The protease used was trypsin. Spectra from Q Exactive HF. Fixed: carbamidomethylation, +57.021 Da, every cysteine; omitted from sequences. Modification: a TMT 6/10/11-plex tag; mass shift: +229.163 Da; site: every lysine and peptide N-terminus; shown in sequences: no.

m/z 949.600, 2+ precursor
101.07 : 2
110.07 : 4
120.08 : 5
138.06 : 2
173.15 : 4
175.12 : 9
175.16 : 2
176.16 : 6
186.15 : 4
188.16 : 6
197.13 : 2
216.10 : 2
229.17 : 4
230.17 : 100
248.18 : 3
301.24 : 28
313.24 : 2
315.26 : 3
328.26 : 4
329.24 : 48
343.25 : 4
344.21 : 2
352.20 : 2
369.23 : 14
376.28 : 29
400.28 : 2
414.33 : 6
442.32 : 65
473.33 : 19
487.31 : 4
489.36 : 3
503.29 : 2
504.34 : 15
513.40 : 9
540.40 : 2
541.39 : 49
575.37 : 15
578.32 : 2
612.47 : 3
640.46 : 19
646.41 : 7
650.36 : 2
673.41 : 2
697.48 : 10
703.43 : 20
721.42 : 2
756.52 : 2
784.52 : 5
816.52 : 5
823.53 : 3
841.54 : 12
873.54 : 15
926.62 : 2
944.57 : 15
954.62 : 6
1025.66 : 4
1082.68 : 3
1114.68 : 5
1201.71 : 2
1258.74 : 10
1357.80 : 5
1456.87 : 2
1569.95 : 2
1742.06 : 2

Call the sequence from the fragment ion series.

Taking the precursor at m/z 949.600 with its charge of 2+, we get a neutral mass of 1897.185 Da.

y series, read from the C-terminus, beginning at water plus a proton (19.018):
y1 376.28: +357.26 = K(+229.16)
y2 504.34: +128.06 = Q
y3 575.37: +71.03 = A
y4 646.41: +71.04 = A
y5 703.43: +57.02 = G
y6 816.52: +113.09 = L/I
y7 873.54: +57.02 = G
y8 944.57: +71.03 = A
y10 1114.68: +170.11 = perhaps A + V, or G + L/I (order unknown)
y11 1201.71: +87.03 = S
y12 1258.74: +57.03 = G
y13 1357.80: +99.06 = V
y14 1456.87: +99.07 = V
y15 1569.95: +113.08 = L/I
Gap between the last y ion and the whole peptide (MH+): 328.24 = V with the terminal +229.16

b ions: N-terminus first, starting mass one proton (1.007):
b1 329.24: +328.23 = V with the terminal +229.16
b2 442.32: +113.08 = L/I
b3 541.39: +99.07 = V
b4 640.46: +99.07 = V
b5 697.48: +57.02 = G
b6 784.52: +87.04 = S
b7 841.54: +57.02 = G
b8 954.62: +113.08 = L/I
b9 1025.66: +71.04 = A
b10 1082.68: +57.02 = G

Calculated mass 1897.177 Da; matched peptide VLVVGSGIAGLGAAQK. Note that the steps do not separate L from I.

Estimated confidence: 0.99
Fragment ions:
- 376.28: y1
- 504.34: y2
- 575.37: y3
- 646.41: y4
- 703.43: y5
- 816.52: y6
- 873.54: y7
- 944.57: y8
- 1114.68: y10
- 1201.71: y11
- 1258.74: y12
- 1357.80: y13
- 1456.87: y14
- 1569.95: y15
- 329.24: b1
- 442.32: b2
- 541.39: b3
- 640.46: b4
- 697.48: b5
- 784.52: b6
- 841.54: b7
- 954.62: b8
- 1025.66: b9
- 1082.68: b10
- 487.31: y2-NH3
- 823.53: b7-H2O
- 301.24: a1
- 414.33: a2
- 513.40: a3
- 612.47: a4
- 756.52: a6
- 926.62: a8
- 101.07: Imm-Q
- 230.17: tag ion